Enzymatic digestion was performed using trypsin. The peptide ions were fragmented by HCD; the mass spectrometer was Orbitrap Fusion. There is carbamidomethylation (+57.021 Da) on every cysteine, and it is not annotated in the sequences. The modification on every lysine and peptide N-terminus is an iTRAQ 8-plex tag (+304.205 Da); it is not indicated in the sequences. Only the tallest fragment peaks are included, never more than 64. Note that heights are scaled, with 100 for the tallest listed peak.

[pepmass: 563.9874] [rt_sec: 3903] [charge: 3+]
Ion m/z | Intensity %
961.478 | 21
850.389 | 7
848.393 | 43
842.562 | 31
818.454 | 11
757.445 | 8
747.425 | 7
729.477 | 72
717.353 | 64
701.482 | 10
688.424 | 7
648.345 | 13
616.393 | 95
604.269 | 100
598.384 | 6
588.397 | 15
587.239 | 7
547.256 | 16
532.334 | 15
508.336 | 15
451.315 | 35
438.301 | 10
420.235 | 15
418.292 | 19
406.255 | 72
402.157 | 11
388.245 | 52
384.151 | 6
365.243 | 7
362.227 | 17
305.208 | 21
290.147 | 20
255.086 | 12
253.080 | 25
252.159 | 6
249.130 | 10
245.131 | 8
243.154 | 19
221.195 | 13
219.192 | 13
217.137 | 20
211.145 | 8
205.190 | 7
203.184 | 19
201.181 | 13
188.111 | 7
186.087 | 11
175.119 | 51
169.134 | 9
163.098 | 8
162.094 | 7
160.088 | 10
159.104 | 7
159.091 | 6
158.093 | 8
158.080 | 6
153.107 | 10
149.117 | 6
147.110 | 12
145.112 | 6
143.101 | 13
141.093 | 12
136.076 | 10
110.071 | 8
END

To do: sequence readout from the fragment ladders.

Precursor (3+) at m/z 563.9874: neutral mass 1688.940 Da.

y ladder, starting at 19.018 for water plus a proton, read from the C-terminus:
y1 175.119: +156.101 = R
y2 290.147: +115.028 = D
y4 547.256: +257.109 = a mass that would fit A + W, or E + Q
y5 604.269: +57.013 = G
y6 717.353: +113.084 = L/I
y7 848.393: +131.040 = M
y8 961.478: +113.085 = L/I
Interval from the last y ion to the full peptide (MH+): 728.47 = a gap of unknown composition

For the b series, read from the N-terminus and start from a proton (1.007):
b1 406.255: +405.248 = T with the terminal +304.21
b3 616.393: +210.138 = a mass that would fit L/I + P
b4 729.477: +113.084 = L/I
b5 842.562: +113.085 = L/I

That gives T(210.138 Da)LLMLG(257.109 Da)DR; these steps do not settle the rest. L stands for leucine or isoleucine, which have the same mass.

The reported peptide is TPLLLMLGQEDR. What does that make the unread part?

210.138 Da is PL, whose residues add up to 210.137.
257.109 Da is QE, whose residues add up to 257.101.
The whole peptide comes to 1688.944 Da, against 1688.940 measured.

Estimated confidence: high
Matched peaks: 175.119 y1 | 290.147 y2 | 547.256 y4 | 604.269 y5 | 717.353 y6 | 848.393 y7 | 961.478 y8 | 406.255 b1 | 616.393 b3 | 729.477 b4 | 842.562 b5 | 158.093 y1-NH3 | 402.157 y3-NH3 | 587.239 y5-NH3 | 598.384 b3-H2O | 588.397 a3 | 701.482 a4 | 186.087 int. GQ | 211.145 int. PL | 217.137 int. LM-CO | 245.131 int. LM